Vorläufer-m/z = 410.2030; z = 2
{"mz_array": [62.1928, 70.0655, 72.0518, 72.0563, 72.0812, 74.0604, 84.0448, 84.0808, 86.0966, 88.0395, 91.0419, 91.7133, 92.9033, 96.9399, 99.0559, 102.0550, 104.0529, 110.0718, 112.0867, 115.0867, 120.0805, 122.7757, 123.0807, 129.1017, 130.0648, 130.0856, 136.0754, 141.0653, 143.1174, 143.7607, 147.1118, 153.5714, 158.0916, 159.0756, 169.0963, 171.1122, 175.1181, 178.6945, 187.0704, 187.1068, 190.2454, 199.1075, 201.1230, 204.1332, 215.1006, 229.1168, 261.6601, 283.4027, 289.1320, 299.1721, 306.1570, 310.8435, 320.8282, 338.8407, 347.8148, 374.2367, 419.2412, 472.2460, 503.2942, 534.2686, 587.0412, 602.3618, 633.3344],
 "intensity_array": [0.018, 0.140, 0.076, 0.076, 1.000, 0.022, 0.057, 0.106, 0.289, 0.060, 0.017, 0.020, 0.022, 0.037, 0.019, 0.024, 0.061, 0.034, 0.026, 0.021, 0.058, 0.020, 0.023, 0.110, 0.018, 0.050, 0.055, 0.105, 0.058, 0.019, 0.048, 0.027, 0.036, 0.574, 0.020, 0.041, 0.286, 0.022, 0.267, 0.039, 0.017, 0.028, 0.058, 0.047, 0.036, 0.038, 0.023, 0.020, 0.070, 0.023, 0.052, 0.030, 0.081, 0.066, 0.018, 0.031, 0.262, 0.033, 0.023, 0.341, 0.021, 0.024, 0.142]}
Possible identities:
#1 DAVDIMR (0.99)
Modified residues: none
Formula: C33H58N10O12S
Theoretical neutral mass: 818.3956 Da
Explained intensity: 68%
Bond coverage: 5 of 6
From protein: Sigma-54 dependent DNA-binding response regulator (NITMOv2_0987, A0A0K2G992)
Protein's organism: Nitrospira moscoviensis
Measured neutral mass: 818.391 Da
Identified fragments: 72.0812 = immonium V, 86.0966 = immonium L/I, 88.0395 = a1, 104.0529 = immonium M, 112.0867 = immonium R-NH3, 143.1174 = int(AV-CO), 158.0916 = y1-NH3, 159.0756 = a2, 171.1122 = int(AV), 175.1181 = y1, 187.0704 = b2, 187.1068 = int(VD-CO), 201.1230 = int(DI-CO), 215.1006 = int(VD), 229.1168 = int(DI), 289.1320 = y2-NH3, 306.1570 = y2, 419.2412 = y3, 534.2686 = y4, 633.3344 = y5

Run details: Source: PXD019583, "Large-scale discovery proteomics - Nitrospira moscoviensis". Taxon: Nitrospira moscoviensis. Sample details: run type: fraction series; strain: M-1; genome: NZ_CP011801.1; material: cells; medium: NOB mineral salts medium with nitrite; setting: membrane bioreactor, steady state; extract: soluble protein fraction, high pH reversed-phase fractionated; fraction: high pH fraction 2. The digest was prepared with trypsin. The mass spectrometer was Q Exactive.